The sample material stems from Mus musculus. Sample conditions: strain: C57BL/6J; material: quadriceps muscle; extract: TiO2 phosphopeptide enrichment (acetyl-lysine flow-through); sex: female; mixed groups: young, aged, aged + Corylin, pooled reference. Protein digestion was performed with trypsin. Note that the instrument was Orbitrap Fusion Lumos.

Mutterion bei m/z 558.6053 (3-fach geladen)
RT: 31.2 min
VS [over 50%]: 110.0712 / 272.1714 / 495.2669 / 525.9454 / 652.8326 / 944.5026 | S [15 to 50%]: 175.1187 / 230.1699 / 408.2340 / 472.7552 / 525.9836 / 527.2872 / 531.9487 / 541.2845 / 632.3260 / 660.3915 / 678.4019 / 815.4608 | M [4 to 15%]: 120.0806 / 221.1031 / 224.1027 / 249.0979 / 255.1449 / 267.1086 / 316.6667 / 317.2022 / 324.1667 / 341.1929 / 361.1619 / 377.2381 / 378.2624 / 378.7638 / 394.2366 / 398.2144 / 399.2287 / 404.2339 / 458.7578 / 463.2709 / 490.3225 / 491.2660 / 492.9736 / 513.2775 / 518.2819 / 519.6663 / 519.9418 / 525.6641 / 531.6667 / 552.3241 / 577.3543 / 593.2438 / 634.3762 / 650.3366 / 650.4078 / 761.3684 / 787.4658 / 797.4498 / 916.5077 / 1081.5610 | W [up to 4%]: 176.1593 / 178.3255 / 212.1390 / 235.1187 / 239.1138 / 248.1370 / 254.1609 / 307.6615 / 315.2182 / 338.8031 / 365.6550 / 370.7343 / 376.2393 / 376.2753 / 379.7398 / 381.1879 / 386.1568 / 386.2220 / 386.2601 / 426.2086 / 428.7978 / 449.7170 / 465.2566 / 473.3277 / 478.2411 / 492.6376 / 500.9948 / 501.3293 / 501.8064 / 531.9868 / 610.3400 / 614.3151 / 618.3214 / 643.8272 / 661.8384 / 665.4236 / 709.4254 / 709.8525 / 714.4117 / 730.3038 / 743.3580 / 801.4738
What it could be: {"[+229.1629]-FLSTHEHPGS[+79.9663]PR": "99%"}
Mods: a TMT 6/10/11-plex tag on the N-terminus and phosphorylation on S10; Chemical formula: C68[13C]4H110N20[15N]O23P; Monoisotopic mass: 1672.7926 Da; Mass error: +0.9 ppm; Backbone bonds with an ion: 10 of 11; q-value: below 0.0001; Source protein: Bestrophin-3 (Best3, Q6H1V1); Protein positions: 398-409; Protein's organism: Mus musculus; Measured neutral mass: 1672.794 Da; Residues whose order the peaks leave open: P8-G9
Peak labels: 175.1187 -> y1, 272.1714 -> y2, 593.2438 -> y5, 730.3038 -> y6, 365.6550 -> y6^2, 377.2381 -> b1, 490.3225 -> b2, 577.3543 -> b3, 678.4019 -> b4, 815.4608 -> b5, 408.2340 -> b5^2, 944.5026 -> b6, 472.7552 -> b6^2, 1081.5610 -> b7, 541.2845 -> b7^2, 618.3214 -> b9^2, 254.1609 -> y2-18, 255.1449 -> y2-17, 341.1929 -> y3-98, 398.2144 -> y4-98, 495.2669 -> y5-98, 248.1370 -> y5-98^2, 632.3260 -> y6-98, 316.6667 -> y6-98^2, 761.3684 -> y7-98, 381.1879 -> y7-98^2, 449.7170 -> y8-98^2, 660.3915 -> b4-18, 797.4498 -> b5-18, 399.2287 -> b5-18^2, 652.8326 -> b10-98^2, 650.4078 -> a4, 787.4658 -> a5, 916.5077 -> a6, 525.9454 -> parent-98^3, 221.1031 -> internal-TH-18, 235.1187 -> internal-HP, 239.1138 -> internal-TH, 249.0979 -> internal-HE-18, 267.1086 -> internal-HE, 110.0712 -> imm. H, 120.0806 -> imm. F, 230.1699 -> whole tag